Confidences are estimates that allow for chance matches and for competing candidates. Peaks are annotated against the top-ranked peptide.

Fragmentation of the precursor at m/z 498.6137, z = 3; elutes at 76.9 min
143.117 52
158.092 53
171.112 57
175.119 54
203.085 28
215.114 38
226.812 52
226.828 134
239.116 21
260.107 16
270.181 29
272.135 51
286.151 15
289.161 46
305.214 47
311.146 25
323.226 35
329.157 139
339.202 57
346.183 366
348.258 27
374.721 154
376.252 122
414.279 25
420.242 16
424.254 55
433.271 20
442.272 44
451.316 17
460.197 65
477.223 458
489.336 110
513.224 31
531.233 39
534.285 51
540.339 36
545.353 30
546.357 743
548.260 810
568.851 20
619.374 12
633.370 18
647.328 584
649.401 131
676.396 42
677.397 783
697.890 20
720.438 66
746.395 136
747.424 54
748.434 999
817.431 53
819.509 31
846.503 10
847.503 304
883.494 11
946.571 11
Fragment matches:
175.12  y1
289.16  y3
346.18  y4
477.22  y5
239.12  y5++
548.26  y6
647.33  y7
746.40  y8
817.43  y9
376.25  b1
489.34  b2
546.36  b3
677.40  b4
748.43  b5
847.50  b6
946.57  b7
158.09  y1-NH3
215.11  y2-NH3
272.14  y3-NH3
329.16  y4-NH3
460.20  y5-NH3
531.23  y6-NH3
348.26  a1
649.40  a4
720.44  a5
819.51  a6
143.12  internal LG-CO
171.11  internal LG
203.09  internal MA
260.11  internal GMA
270.18  internal AVV
305.21  whole tag
Proposed sequence: (tmtpro)-ALGMAVVAMGGGR
Certainty: 99%
Close rivals: nothing close
Chemical formula: C57[13C]7H113N17[15N]2O17S2
Calculated monoisotopic mass: 1492.8179 Da
Error: +0.9 ppm
Share of listed intensity explained: 87%
Neutral mass: 1492.819 Da
Residues the ladder does not order: none

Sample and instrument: Cleaved with trypsin. The experiment used Orbitrap Fusion Lumos as its mass spectrometer.